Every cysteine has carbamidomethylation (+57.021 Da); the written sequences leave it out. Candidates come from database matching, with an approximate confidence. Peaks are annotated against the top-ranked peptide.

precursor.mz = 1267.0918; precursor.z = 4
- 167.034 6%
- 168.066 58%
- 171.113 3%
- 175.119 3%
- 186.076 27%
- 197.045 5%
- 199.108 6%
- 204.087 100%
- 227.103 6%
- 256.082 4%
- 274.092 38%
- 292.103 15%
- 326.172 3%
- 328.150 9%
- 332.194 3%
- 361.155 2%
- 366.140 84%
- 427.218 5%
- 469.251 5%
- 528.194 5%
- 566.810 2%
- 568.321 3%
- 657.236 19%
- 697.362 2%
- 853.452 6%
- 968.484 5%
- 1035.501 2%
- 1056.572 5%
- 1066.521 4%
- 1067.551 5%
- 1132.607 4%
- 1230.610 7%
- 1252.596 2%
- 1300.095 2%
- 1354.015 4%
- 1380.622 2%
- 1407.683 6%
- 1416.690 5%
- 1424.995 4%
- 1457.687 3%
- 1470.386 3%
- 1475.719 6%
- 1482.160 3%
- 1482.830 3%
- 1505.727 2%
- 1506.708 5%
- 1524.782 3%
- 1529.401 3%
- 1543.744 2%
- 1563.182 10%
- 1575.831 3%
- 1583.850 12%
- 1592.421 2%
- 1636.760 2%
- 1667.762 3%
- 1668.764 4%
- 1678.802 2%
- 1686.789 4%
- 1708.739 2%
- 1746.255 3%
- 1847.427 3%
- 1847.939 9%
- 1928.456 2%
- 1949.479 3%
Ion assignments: -
Sequences that fit: not identified

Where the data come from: Recorded for this sample: material: plasma. Enzyme: trypsin. Fragmentation: HCD.